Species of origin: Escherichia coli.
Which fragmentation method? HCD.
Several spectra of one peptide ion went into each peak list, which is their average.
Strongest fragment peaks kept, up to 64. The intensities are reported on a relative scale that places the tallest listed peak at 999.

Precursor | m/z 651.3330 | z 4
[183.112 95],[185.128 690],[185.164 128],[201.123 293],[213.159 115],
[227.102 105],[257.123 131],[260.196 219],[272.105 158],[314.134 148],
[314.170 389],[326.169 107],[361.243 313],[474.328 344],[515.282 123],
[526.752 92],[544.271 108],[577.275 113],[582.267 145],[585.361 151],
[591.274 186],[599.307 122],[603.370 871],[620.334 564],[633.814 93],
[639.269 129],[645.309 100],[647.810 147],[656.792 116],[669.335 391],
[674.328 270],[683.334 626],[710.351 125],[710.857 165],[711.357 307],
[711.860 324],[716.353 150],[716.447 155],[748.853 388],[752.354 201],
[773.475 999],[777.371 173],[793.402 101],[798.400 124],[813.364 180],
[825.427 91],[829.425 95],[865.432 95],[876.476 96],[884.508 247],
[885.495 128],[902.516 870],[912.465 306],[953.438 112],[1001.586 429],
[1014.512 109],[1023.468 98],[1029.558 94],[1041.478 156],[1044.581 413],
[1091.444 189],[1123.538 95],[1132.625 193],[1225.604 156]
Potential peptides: {"ALEVADKANPDM[Carbamidomethyl]SAMVEGIELTLK": "favoured", "ALEVADKANPD[Carbamidomethyl]MSAMVEGIELTLK": "outside chance"}
Same sequence; the site is what is uncertain.
Species: Escherichia coli
Ions assigned for the leading candidate:
  260.196 y2
  361.243 y3
  474.328 y4
  603.370 y5
  716.447 y6
  773.475 y7
  902.516 y8
  1001.586 y9
  1132.625 y10
  185.128 b2
  314.170 b3
  599.307 b6
  585.361 y5-H2O
  884.508 y8-H2O
  885.495 y8-NH3
  647.810 b12-H2O^2+